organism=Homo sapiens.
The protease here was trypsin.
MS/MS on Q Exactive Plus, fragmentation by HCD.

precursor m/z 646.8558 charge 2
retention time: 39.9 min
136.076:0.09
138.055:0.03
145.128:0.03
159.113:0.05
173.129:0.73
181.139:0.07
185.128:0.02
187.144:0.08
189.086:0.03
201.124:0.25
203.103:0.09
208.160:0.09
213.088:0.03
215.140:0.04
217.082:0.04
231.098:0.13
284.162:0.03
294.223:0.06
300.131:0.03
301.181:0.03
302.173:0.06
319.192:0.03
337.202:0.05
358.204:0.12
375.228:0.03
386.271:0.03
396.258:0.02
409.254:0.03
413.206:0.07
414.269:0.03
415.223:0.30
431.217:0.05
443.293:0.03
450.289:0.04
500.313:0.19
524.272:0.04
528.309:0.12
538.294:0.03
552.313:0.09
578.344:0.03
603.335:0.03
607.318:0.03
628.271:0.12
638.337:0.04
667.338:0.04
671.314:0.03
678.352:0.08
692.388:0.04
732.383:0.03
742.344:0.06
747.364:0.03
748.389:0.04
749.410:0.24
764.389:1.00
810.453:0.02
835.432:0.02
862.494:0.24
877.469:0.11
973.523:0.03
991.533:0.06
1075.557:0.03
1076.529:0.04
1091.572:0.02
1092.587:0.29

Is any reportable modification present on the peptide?
Yes: a SILAC label on K12.

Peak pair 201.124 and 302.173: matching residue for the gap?
The residue mass of threonine (T) is 101.048, which matches the gap of 101.049.

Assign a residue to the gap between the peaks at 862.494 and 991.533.
A residue mass of 129.043, that of glutamate (E), matches the observed gap of 129.039.

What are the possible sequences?
  TVTELGNQLEGK(+4.03): 0.99

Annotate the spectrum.
173.129 (a2) | 1092.587 (y10) | 201.124 (b2) | 749.410 (y7) | 862.494 (y8) | 231.098 (internal-TE) | 208.160 (y2) | 203.103 (internal-TE-CO) | 413.206 (b4-H2O) | 991.533 (y9) | 302.173 (b3) | 431.217 (b4) | 337.202 (y3) | 450.289 (y4) | 638.337 (precursor-NH3²⁺) | 692.388 (y6) | 300.131 (internal-GNQ) | 213.088 (internal-TE-H2O) | 284.162 (b3-H2O) | 1075.557 (y10-NH3) | 319.192 (y3-H2O) | 973.523 (y9-H2O) | 578.344 (y5) | 732.383 (y7-NH3)

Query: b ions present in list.
b2, b3 and b4.